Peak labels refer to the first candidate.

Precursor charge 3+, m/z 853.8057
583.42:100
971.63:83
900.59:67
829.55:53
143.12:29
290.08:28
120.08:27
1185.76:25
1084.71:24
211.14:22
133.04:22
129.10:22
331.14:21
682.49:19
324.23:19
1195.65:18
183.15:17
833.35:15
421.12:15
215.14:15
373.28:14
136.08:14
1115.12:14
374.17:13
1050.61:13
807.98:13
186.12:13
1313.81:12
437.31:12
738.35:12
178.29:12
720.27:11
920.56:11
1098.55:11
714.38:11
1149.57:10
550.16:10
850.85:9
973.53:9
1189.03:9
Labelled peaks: 373.28: y(3), 583.42: y(5), 682.49: y(6), 829.55: y(7), 900.59: y(8), 971.63: y(9), 1084.71: y(10), 1185.76: y(11), 1313.81: y(12), 920.56: y(17)^2, 1050.61: y(19)^2, 331.14: b(3), 720.27: b(6), 833.35: b(7), 738.35: b(13)^2, 129.10: y(1)-H2O, 143.12: a(2), 183.15: int. PL-CO, 186.12: int. GK, 211.14: int. PL, 215.14: int. TL, 290.08: int. C[Carbamidomethyl]E, 324.23: int. PLL, 374.17: int. MEL, 421.12: int. C[Carbamidomethyl]EM, 437.31: int. PLLL, 550.16: int. C[Carbamidomethyl]EME, 120.08: F immonium, 133.04: C(cam) immonium
Ranked matches:
1. GIC[Carbamidomethyl]EMELLDGKQTLAAFVPLLLK (99%)
Monoisotopic mass: 2558.3852 Da
Organism: Homo sapiens
Neutral mass: 2558.395 Da

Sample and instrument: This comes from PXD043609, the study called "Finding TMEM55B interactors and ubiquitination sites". Taxonomy: Homo sapiens. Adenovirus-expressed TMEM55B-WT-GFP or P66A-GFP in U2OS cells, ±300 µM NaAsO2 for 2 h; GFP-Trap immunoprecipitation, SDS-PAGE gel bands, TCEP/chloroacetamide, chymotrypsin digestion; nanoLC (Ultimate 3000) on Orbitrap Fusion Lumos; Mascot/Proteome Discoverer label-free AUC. Experimental condition: strain: U2OS; material: cells; genotype: overexpression of TMEM55B-GFP; extract: GFP immunoprecipitation, gel bands. The spectra come from Orbitrap Fusion Lumos, and fragmentation was by HCD.